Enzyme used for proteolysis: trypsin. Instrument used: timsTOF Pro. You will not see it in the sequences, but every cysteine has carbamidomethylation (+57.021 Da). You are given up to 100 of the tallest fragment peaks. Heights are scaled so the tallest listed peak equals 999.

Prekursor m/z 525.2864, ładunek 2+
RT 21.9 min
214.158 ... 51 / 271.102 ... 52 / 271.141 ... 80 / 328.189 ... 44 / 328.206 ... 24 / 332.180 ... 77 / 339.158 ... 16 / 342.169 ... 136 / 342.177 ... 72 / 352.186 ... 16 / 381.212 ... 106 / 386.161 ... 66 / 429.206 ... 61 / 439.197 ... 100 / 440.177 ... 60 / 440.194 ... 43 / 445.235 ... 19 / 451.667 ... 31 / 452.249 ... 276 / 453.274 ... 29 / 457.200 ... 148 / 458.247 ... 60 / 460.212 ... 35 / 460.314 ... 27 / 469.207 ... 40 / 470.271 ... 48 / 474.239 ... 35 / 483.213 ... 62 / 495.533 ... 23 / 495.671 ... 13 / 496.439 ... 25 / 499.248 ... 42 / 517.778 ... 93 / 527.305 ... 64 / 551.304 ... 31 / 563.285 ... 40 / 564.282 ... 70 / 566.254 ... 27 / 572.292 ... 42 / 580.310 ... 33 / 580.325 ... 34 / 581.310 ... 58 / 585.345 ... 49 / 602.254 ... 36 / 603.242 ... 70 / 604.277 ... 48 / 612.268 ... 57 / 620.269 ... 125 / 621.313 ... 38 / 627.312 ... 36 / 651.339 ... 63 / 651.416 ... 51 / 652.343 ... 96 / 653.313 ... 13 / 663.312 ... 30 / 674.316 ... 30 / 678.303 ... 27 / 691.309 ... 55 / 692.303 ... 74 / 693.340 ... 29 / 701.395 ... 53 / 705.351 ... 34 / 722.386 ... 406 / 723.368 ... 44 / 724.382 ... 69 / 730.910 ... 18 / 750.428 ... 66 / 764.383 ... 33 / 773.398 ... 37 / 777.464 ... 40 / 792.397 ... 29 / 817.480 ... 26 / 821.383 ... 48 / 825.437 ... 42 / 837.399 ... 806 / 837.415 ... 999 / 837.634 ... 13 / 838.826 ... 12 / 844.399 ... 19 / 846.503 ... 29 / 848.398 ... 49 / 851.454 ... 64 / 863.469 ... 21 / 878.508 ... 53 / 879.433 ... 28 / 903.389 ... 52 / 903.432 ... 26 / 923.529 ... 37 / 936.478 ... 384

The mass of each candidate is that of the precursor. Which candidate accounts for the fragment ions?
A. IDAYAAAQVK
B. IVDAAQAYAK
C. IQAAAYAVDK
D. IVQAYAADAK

B, namely IVDAAQAYAK. For the b and y ions, the match counts are 2 for A, 8 for B, 1 for C and 2 for D.

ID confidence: 99%
Peak annotations:
- int(AAQ), 271.141
- b_3, 328.189
- int(AAQA), 342.177
- y_3, 381.212
- y_4, 452.249
- y_5-17, 563.285
- y_5, 580.310
- y_6, 651.339
- y_7-17, 705.351
- y_7, 722.386
- y_8, 837.415
- y_9, 936.478